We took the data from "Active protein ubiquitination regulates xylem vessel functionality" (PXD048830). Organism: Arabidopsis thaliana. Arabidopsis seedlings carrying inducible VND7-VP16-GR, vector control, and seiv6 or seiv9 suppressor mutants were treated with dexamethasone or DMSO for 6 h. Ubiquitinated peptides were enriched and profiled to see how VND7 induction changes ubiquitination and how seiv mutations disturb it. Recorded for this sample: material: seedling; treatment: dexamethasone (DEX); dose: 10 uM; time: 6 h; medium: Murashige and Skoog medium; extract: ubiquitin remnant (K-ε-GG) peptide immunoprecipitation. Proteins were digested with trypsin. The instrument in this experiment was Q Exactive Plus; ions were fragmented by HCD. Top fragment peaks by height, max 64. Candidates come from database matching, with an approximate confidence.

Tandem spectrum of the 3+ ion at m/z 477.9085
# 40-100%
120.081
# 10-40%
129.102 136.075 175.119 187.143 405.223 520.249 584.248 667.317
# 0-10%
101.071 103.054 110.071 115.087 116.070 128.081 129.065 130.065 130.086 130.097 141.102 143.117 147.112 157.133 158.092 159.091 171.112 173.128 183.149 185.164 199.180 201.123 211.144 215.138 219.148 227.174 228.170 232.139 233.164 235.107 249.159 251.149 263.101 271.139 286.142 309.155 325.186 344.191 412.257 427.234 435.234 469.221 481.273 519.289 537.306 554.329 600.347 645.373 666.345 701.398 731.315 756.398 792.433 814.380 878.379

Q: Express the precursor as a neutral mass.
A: Neutral mass = 3 × (m/z − 1.00728) = 1430.704 Da.

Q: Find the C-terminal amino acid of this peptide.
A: Arginine, symbol R.

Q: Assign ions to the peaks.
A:
| m/z | ion |
|---|---|
| 120.081 | immonium F |
| 158.092 | y1-NH3 |
| 175.119 | y1 |
| 183.149 | int. PI-CO |
| 211.144 | int. PI |
| 235.107 | int. FD-CO |
| 263.101 | int. FD |
| 344.191 | b2 |
| 405.223 | y3-CH4SO |
| 469.221 | y3 |
| 520.249 | y4-CH4SO |
| 537.306 | b4-NH3 |
| 554.329 | b4 |
| 584.248 | y4 |
| 600.347 | int. K[GG]PIF |
| 667.317 | y5-CH4SO |
| 701.398 | b5 |
| 731.315 | y5 |
| 814.380 | y6-CH4SO |
| 878.379 | y6 |

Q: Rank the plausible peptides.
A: TK[GG]PIFFDFM[Oxidation]R, 99%

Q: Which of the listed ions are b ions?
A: b2, b4 and b5.

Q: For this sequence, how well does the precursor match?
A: Calculated m/z: 477.9078; error: +1.4 ppm.

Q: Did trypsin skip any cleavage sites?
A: No missed cleavages.